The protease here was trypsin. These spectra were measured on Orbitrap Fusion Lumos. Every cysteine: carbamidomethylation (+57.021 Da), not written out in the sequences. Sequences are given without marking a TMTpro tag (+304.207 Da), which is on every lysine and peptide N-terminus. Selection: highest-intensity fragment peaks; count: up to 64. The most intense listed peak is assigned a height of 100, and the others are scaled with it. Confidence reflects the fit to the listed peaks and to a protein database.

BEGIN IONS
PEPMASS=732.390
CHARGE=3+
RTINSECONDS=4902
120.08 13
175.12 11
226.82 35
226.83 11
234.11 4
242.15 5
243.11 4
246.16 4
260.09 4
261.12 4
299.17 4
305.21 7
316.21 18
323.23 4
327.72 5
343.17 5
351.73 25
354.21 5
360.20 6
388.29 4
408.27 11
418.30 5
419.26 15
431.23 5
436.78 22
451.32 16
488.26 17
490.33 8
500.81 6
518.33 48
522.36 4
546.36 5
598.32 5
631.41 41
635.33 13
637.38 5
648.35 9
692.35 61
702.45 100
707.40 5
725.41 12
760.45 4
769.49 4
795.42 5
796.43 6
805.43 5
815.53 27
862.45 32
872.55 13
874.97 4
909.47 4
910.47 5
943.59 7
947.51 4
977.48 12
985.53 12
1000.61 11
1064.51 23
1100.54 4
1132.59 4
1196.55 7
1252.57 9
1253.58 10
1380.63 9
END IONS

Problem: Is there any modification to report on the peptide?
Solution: No.

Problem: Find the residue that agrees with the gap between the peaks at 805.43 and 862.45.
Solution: Gap 57.02: glycine (G), residue mass 57.02.

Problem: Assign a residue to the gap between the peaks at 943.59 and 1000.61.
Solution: The gap amounts to 57.02; the matching residue is glycine (G) at residue mass 57.02.

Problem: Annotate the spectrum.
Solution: 175.12: y_1, 246.16: y_2, 360.20: y_3, 431.23: y_4, 488.26: y_5, 635.33: y_6, 692.35: y_7, 805.43: y_8, 862.45: y_9, 977.48: y_10, 1064.51: y_11, 1252.57: y_13, 1380.63: y_15, 419.26: b_1, 518.33: b_2, 631.41: b_3, 702.45: b_4, 815.53: b_5, 872.55: b_6, 943.59: b_7, 1000.61: b_8, 343.17: y_3-NH3, 490.33: a_2, 242.15: int(AIG), 243.11: int(GAN), 260.09: int(SDG), 299.17: int(IGAG), 120.08: immonium F, 305.21: cleaved tag, 1253.58: y_13 M+1

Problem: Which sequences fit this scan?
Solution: NVIAIGAGMSDGIGFGANAR
Confidence: high, 99%
Other contenders: none close

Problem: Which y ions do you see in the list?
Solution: y1, y2, y3, y4, y5, y6, y7, y8, y9, y10, y11, y13 and y15.

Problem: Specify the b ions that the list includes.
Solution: b1, b2, b3, b4, b5, b6, b7 and b8.

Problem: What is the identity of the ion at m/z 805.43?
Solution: The signal at m/z 805.43 corresponds to y_8, namely the last 8 residues (IGFGANAR), charge 1+.